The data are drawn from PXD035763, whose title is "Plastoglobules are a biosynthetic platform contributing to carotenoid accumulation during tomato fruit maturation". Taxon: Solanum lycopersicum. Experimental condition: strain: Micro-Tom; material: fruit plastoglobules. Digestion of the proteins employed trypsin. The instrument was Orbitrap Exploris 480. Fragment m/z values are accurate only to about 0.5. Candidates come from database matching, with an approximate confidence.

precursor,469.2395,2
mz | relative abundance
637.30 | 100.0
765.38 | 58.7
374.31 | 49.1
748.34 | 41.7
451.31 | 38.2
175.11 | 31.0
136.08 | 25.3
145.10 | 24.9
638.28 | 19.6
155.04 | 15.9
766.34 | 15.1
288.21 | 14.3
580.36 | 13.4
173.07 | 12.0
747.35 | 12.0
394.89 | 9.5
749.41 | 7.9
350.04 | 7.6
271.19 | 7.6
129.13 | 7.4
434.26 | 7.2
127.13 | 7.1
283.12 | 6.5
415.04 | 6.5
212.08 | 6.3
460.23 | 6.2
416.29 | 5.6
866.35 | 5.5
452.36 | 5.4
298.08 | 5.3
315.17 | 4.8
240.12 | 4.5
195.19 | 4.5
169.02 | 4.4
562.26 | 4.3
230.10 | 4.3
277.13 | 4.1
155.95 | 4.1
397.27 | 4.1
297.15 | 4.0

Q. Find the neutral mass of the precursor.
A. Using (m/z − 1.00728) × 2, the mass is 936.464 Da.

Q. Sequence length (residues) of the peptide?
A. The peptide is 8 residues long.

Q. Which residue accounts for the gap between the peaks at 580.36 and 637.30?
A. Gap of 56.94 observed, consistent with residue mass 57.02 for glycine (G).

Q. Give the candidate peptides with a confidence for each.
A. {"ATQGEYIR": "near certain, 99%"}

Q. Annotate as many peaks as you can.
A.
637.30,y5
765.38,y6
374.31,y6-H2O(2+)
748.34,y6-NH3
451.31,y3
175.11,y1
136.08,Y immonium
145.10,a2
638.28,y5 isotope
155.04,b2-H2O
766.34,y6 isotope
288.21,y2
580.36,y4
173.07,b2
747.35,y6-H2O
749.41,y6-NH3 isotope
271.19,y2-NH3
434.26,y3-NH3
283.12,b3-H2O
460.23,prec-H2O(2+)
866.35,y7
452.36,y3 isotope
562.26,y4-H2O